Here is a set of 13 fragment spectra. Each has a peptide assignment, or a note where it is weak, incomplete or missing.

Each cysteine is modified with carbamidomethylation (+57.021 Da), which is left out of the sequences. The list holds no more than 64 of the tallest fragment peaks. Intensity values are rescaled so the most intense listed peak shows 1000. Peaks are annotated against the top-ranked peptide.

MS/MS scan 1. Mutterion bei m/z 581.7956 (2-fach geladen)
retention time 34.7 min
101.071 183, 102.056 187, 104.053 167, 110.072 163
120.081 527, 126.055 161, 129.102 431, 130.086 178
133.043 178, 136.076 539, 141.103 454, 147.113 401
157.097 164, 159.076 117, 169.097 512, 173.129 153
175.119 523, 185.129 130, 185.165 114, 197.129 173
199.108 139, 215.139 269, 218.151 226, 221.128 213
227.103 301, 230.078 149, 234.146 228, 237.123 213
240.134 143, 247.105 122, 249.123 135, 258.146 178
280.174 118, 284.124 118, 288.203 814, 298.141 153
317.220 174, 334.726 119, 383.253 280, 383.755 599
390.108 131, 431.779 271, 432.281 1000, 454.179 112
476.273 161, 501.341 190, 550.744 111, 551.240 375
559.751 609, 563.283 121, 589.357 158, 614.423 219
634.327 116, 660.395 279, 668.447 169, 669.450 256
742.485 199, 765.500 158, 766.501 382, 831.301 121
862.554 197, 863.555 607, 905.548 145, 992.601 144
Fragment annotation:
y1-H2O	129.10
y1	147.11
y6	660.40
y2	234.15
E immonium	102.06
y1-NH3	130.09
C(cam) immonium	133.04
y4	476.27
y5	589.36
b2	230.08
b3	390.11
Ranking:
* DNCLAILESK (prob. 90%)
Organism: Homo sapiens | Stretches of unproven order: D1-N2, L7-E8

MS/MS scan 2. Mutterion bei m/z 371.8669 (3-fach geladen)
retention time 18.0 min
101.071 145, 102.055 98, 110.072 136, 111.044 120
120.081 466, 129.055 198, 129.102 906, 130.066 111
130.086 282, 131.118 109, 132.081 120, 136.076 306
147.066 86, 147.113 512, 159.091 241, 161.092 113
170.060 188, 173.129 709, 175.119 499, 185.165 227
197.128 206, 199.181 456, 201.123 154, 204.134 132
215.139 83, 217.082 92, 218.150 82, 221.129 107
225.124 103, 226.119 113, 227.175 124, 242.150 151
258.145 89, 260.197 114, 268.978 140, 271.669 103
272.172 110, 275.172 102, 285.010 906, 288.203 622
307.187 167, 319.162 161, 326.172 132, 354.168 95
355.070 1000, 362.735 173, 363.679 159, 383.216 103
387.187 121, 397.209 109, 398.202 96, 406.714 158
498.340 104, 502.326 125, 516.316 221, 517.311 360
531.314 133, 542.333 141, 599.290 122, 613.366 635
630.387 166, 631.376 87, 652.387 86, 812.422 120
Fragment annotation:
y2	288.20
y1	175.12
y6^2	406.71
H immonium	110.07
y6	812.42
a2	161.09
y6-NH3^2	398.20
y5	652.39
Ranking:
* TSICNHLLR (prob. 75%)

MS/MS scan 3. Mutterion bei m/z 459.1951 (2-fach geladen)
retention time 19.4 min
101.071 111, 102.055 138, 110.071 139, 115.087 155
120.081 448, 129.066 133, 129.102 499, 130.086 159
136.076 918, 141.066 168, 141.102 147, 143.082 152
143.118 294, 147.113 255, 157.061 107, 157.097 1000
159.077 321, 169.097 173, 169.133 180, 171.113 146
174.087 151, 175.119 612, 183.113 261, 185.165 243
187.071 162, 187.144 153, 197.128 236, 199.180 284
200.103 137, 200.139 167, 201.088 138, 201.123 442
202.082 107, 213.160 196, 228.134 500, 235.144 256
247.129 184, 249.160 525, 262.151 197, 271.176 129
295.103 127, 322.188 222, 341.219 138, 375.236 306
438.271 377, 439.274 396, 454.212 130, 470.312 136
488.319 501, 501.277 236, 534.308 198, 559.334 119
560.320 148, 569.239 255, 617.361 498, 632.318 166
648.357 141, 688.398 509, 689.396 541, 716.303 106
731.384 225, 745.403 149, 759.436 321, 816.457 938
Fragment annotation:
y1-H2O	129.10
F immonium	120.08
y1	147.11
y4	569.24
y1-NH3	130.09
a2	174.09
y3	454.21
b2	202.08
y5	716.30
Ranking:
* NSFDCFK (prob. 90%)
Stretches of unproven order: N1-S2, C5-F6

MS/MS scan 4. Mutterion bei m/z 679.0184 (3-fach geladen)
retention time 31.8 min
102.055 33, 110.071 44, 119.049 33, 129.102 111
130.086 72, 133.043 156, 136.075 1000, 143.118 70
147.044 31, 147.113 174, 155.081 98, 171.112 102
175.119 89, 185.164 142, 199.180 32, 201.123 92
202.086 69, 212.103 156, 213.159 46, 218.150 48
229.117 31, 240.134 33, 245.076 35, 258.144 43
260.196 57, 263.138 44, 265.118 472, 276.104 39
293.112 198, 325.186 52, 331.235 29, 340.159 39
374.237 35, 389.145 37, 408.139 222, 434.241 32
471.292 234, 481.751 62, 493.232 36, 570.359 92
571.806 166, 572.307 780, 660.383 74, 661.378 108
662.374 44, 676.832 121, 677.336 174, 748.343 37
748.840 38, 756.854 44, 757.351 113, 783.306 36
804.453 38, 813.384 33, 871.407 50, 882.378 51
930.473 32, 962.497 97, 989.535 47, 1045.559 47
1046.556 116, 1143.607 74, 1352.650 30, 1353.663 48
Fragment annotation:
y1	147.11
y1-H2O	129.10
b2	171.11
y9	962.50
y1-NH3	130.09
a2	143.12
y9^2	481.75
b3	258.14
y3	374.24
b3-H2O	240.13
Ranking:
* VASVDSAVAATTPTSMATVQK (prob. 90%)
Organism: Homo sapiens | Stretches of unproven order: V1-A2, V4-T12, P13-T18, V19-Q20

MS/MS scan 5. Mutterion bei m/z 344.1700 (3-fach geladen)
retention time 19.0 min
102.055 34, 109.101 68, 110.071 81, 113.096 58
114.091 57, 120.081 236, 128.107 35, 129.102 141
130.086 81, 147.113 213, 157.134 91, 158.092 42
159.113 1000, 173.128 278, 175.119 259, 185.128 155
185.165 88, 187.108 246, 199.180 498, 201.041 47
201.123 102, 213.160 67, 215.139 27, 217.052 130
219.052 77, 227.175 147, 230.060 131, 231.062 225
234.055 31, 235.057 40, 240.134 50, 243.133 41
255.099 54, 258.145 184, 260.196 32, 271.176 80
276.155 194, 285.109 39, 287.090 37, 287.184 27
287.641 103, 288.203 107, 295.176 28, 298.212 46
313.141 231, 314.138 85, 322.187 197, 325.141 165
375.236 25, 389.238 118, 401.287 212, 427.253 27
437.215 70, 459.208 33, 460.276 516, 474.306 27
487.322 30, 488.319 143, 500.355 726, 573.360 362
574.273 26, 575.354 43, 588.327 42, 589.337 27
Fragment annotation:
y1	175.12
F immonium	120.08
y2	322.19
y4^2	287.64
a2	201.12
H immonium	110.07
y3	437.22
y1-NH3	158.09
y7^2	459.21
y4	574.27
Ranking:
* IDDLHDFR (prob. 90%)
Organism: Homo sapiens | Stretches of unproven order: D2-L4

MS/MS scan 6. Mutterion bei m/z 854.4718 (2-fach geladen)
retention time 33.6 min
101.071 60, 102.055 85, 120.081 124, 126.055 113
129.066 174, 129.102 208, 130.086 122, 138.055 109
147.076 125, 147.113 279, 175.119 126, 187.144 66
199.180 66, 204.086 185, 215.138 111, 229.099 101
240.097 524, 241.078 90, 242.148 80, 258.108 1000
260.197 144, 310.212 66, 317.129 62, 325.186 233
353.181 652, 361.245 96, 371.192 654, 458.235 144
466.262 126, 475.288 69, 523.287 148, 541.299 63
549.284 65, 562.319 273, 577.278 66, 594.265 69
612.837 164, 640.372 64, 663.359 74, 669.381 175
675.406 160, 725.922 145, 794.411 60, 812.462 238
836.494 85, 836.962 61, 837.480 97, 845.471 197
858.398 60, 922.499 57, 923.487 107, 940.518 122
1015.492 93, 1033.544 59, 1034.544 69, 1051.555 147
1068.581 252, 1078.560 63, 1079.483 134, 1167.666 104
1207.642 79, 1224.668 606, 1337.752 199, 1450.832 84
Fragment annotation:
b2	258.11
b3	371.19
b3-H2O	353.18
y11	1224.67
b2-H2O	240.10
y1	147.11
y5	562.32
y9	1068.58
y7	812.46
y1-H2O	129.10
y12	1337.75
p-H2O^2	845.47
y12^2	669.38
y11^2	612.84
y6	675.41
b5-H2O	523.29
y9-NH3	1051.56
y13^2	725.92
y2	260.20
b4-H2O	466.26
y1-NH3	130.09
y8	940.52
int. TL	215.14
y8-NH3	923.49
y3	361.25
b2-NH3	241.08
a1	102.06
y13	1450.83
int. QL	242.15
y11-NH3	1207.64
y4	475.29
b9 13C	1034.54
int. TL-CO	187.14
b6	640.37
b5	541.30
Q immonium	101.07
b9	1033.54
Ranking:
* EQLLGVQQHLSNTLK (prob. 99%)
Organism: Homo sapiens | Stretches of unproven order: E1-Q2

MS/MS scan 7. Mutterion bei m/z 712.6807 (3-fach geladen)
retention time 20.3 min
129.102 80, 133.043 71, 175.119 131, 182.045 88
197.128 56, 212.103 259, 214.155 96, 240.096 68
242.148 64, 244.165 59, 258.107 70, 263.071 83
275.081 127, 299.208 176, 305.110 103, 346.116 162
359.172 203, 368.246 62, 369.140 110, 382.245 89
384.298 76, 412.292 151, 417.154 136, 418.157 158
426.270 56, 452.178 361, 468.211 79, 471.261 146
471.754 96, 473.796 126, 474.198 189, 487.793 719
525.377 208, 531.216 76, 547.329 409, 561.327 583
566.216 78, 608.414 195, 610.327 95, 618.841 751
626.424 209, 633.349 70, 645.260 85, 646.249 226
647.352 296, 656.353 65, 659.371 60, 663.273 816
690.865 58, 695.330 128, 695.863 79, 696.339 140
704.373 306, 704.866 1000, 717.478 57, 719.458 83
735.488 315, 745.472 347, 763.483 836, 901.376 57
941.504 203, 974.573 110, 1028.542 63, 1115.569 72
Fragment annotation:
y9	941.50
y9^2	471.26
a2	214.16
y1-H2O	129.10
y11	1115.57
C(cam) immonium	133.04
b2	242.15
y10	1028.54
y6	659.37
y2	244.17
Ranking:
* QISSSSTGCLSSPNATVQSPK (prob. 90%)
Organism: Homo sapiens | Stretches of unproven order: Q1-I2, S3-L10, P13-A15, T16-S19, P20-K21

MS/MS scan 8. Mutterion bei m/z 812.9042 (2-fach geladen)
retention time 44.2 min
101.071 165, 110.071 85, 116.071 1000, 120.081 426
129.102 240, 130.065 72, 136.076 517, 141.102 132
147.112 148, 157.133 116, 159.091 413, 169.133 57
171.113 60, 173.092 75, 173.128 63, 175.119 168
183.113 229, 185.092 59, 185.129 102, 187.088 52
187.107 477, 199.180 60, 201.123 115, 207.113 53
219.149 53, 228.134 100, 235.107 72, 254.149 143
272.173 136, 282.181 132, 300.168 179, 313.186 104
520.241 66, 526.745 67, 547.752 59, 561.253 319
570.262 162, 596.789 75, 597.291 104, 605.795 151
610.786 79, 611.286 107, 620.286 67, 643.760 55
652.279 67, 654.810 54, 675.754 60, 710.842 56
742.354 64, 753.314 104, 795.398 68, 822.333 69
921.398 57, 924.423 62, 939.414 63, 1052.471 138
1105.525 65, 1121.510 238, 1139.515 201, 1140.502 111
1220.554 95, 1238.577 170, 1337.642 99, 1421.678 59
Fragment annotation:
y1	116.07
y2	187.11
W immonium	159.09
b10-H2O^2	561.25
b10-H2O	1121.51
int. VT-H2O	183.11
b10	1139.52
b2	300.17
b11	1238.58
Q immonium	101.07
b10^2	570.26
b9	1052.47
a2	272.17
int. VT	201.12
b11-NH3^2	611.29
b12	1337.64
b11-H2O	1220.55
H immonium	110.07
b11-H2O^2	610.79
int. TA	173.09
b9^2	526.75
int. VT-CO	173.13
b8	924.42
b13-NH3	1421.68
b13-H2O^2	710.84
y13-NH3^2	654.81
Ranking:
* LWSVDHGEQSVVTAP (prob. 95%)
Organism: Homo sapiens | Stretches of unproven order: L1-W2, S3-E8

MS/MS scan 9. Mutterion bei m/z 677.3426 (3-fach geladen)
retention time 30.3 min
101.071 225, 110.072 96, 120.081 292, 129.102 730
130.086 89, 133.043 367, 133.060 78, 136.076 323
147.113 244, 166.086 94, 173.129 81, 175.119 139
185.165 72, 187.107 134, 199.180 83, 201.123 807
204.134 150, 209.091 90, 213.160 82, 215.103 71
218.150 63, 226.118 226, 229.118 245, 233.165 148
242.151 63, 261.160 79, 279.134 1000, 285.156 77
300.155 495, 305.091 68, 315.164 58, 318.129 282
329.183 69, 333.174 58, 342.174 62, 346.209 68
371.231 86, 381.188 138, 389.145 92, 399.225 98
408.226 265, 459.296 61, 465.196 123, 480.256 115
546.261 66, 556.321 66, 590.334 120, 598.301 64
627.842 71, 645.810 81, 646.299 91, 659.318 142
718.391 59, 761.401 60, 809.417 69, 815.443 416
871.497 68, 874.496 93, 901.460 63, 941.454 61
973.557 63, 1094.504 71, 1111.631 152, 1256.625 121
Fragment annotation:
a2	201.12
y1-H2O	129.10
y7	815.44
C(cam) immonium	133.04
y7^2	408.23
b2	229.12
y1	147.11
Q immonium	101.07
y11	1256.63
y5	590.33
b3	389.15
b6	646.30
y1-NH3	130.09
y3-NH3	329.18
y3	346.21
int. CSG	305.09
int. PQMIQ	598.30
y16^2	901.46
y2	218.15
y4	459.30
y6	718.39
Ranking:
* DLCSGLKPDTQPQMIQAK (prob. 99%)
Organism: Homo sapiens | Stretches of unproven order: D1-L2, S4-L6, P8-Q11

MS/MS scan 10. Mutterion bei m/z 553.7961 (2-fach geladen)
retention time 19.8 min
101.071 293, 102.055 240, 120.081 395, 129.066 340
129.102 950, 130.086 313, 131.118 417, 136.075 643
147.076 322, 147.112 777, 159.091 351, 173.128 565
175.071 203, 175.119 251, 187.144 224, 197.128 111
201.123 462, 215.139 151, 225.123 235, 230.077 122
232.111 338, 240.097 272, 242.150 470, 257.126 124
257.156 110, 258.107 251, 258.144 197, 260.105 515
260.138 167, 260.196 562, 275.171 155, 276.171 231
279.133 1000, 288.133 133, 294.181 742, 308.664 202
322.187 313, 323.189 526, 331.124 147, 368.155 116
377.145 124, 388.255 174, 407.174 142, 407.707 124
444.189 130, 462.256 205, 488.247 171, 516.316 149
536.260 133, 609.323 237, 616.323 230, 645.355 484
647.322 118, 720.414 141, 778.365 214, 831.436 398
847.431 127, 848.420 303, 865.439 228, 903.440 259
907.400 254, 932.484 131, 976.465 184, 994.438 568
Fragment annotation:
y1-H2O	129.10
y1	147.11
y2	260.20
b2	242.15
F immonium	120.08
y1-NH3	130.09
y7-NH3	848.42
Q immonium	101.07
y5	609.32
b2-NH3	225.12
y7	865.44
y4	462.26
y8-NH3	976.47
y8-H2O^2	488.25
y7-H2O	847.43
Ranking:
* IQQQFSDLK (prob. 99%)
Organism: Homo sapiens | Stretches of unproven order: I1-Q2, S6-D7

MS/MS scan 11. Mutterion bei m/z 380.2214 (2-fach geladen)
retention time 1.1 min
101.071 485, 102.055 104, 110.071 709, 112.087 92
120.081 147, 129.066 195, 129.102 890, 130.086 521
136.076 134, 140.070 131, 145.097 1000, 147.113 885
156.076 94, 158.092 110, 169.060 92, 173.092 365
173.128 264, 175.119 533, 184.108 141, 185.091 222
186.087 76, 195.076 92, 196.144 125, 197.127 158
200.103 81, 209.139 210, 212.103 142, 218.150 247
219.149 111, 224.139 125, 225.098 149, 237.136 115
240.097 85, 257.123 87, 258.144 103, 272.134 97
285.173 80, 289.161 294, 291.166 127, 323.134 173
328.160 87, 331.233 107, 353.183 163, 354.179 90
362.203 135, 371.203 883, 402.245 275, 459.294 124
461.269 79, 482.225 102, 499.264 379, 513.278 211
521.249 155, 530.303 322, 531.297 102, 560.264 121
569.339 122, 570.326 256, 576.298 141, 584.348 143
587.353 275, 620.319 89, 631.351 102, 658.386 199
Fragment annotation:
a2	145.10
y1-H2O	129.10
y1	147.11
y1-NH3	130.09
Q immonium	101.07
b2	173.09
y5	587.35
y5-NH3	570.33
y2	218.15
y6	658.39
y4	459.29
y3	331.23
int. AQQ	328.16
Ranking:
* TAQQIAK (prob. 99%)
Stretches of unproven order: none

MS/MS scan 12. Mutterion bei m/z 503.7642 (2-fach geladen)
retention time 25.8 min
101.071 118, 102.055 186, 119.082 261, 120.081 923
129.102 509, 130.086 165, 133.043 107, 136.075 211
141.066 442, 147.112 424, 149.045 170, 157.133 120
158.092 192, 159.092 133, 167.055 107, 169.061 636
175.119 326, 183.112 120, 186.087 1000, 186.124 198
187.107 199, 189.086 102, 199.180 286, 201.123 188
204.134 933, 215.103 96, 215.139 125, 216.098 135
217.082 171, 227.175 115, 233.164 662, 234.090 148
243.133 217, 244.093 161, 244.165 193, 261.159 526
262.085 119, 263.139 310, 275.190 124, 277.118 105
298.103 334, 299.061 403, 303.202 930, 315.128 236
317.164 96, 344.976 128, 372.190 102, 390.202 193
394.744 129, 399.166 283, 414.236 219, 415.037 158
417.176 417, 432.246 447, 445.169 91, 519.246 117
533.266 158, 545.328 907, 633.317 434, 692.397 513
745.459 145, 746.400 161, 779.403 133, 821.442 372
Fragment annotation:
b2	186.09
y2	204.13
y3	303.20
F immonium	120.08
y5	545.33
int. FL-CO	233.16
b2-NH3	169.06
int. FL	261.16
y6	692.40
y1-H2O	129.10
y4	432.25
y1	147.11
y7	821.44
b3-NH3	298.10
b3	315.13
y4-H2O	414.24
int. LE	243.13
y2-NH3	187.11
y2-H2O	186.12
int. EFL	390.20
a2	158.09
E immonium	102.06
y1-NH3	130.09
int. NE	244.09
int. NE-CO	216.10
int. LE-CO	215.14
int. EFLE	519.25
int. EF	277.12
int. EFL-H2O	372.19
b4-NH3	445.17
Ranking:
* ANEFLEVGK (prob. 99%)
Organism: Homo sapiens | Stretches of unproven order: A1-N2

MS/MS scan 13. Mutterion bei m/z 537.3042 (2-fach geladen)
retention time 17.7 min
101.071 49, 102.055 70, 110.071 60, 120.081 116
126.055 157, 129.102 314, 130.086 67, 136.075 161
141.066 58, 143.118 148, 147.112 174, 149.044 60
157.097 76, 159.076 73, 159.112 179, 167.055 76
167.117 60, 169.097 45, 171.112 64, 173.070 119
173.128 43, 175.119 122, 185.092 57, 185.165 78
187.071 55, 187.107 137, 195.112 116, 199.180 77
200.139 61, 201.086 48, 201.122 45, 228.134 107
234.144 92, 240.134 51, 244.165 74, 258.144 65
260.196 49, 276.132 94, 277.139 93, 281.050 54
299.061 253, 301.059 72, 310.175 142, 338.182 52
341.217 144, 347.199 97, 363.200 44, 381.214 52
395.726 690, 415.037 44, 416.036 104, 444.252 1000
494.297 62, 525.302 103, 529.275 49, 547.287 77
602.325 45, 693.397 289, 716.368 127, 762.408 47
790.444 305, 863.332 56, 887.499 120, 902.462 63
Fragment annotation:
y9^2	444.25
y8^2	395.73
y1-H2O	129.10
y8	790.44
y7	693.40
a2	159.11
y1	147.11
y3	341.22
b2	187.11
y9	887.50
int. PP	195.11
y5	525.30
y7^2	347.20
int. PPPAPS	547.29
int. SP-CO	157.10
y2	244.17
y1-NH3	130.09
int. PP-CO	167.12
int. SP	185.09
b4	381.21
b2-H2O	169.10
b4-H2O	363.20
Ranking:
* VSPPPAPSPPK (prob. 99%)
Organism: Homo sapiens | Stretches of unproven order: V1-S2, P5-A6, P7-S8

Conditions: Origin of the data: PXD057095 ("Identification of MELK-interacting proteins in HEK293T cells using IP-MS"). The analysed material came from Homo sapiens. Conditions of this sample: strain: HEK293T; material: cell lysate; extract: anti-FLAG immunoprecipitate, 3×FLAG peptide eluate; time: 48 h after transfection. The enzyme used for digestion was trypsin. Recorded with HCD fragmentation (instrument: Q Exactive HF).